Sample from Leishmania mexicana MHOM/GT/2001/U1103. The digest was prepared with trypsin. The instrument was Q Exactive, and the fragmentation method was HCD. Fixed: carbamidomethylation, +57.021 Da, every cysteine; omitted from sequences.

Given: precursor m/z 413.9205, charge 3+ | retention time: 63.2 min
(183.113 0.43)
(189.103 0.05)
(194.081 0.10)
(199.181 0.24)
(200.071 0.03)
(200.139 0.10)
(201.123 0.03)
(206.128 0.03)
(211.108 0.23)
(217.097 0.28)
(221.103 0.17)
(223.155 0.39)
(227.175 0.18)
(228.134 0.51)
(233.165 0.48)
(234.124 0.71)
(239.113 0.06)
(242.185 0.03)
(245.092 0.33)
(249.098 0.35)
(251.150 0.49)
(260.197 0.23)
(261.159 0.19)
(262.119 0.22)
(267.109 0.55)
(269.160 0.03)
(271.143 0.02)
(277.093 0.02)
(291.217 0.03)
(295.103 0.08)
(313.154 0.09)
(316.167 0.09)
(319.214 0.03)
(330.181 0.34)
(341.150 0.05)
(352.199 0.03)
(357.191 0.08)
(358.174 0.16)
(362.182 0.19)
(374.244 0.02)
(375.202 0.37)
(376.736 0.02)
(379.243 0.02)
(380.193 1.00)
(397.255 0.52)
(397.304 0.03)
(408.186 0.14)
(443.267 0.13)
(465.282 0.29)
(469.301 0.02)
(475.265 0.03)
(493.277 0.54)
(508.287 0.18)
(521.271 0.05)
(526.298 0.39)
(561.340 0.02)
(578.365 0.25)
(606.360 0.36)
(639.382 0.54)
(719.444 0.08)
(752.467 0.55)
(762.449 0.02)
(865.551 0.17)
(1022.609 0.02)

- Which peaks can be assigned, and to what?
  260.197  y2
397.255  y3
526.298  y4
639.382  y5
752.467  y6
376.736  y6(2+)
865.551  y7
228.134  b2
375.202  b3
242.185  y2-H2O
379.243  y3-H2O
508.287  y4-H2O
211.108  b2-NH3
357.191  b3-H2O
358.174  b3-NH3
200.139  a2
362.182  internal LEH-H2O
374.244  internal FLL
380.193  internal LEH
469.301  internal LLLE
493.277  internal LLEH

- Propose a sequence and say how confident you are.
  LNFLLLEHIK, very high

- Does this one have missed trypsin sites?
  No.

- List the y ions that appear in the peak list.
  y2, y3, y4, y5, y6 and y7.

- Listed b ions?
  b2 and b3.

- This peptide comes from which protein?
  GTP-binding protein (LMXM_08_29_2200, E9ALK3), residues 279 to 288.